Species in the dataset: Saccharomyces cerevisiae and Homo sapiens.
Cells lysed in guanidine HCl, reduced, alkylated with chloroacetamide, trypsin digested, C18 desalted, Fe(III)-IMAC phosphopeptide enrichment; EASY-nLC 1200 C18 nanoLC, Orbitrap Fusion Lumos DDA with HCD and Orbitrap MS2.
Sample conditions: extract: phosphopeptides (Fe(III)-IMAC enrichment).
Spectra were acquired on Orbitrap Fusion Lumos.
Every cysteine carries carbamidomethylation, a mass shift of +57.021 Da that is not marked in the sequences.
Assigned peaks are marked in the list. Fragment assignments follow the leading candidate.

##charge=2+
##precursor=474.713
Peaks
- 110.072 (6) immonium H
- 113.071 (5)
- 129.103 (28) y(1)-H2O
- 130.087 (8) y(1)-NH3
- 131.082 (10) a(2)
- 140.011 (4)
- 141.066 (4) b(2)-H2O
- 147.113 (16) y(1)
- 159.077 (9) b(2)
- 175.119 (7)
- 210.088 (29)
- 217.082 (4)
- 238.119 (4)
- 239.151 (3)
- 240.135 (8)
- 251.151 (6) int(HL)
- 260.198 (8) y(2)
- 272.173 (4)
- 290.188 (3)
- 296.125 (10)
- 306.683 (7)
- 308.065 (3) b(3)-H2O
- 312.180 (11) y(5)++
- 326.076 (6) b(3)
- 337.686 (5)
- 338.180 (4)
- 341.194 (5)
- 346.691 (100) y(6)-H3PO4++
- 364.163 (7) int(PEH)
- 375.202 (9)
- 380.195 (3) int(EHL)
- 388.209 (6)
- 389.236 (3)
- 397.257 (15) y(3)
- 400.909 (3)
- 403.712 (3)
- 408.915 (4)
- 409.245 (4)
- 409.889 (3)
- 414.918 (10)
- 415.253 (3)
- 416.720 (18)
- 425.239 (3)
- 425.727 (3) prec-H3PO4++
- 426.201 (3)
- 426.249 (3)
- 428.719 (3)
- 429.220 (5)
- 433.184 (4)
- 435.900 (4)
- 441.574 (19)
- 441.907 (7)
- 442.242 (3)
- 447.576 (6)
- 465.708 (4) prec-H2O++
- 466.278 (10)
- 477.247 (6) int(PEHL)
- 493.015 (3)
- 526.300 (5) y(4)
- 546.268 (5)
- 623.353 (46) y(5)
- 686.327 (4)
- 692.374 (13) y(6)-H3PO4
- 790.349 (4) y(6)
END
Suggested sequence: GTS[+79.9663]PEHLK (confidence 99%)
Modifications: phosphorylation on S3 | Molecular formula: C37H62N11O16P | Monoisotopic mass: 947.4114 Da | Backbone bonds with an ion: 6 of 7 | Stretches of unproven order: G1-T2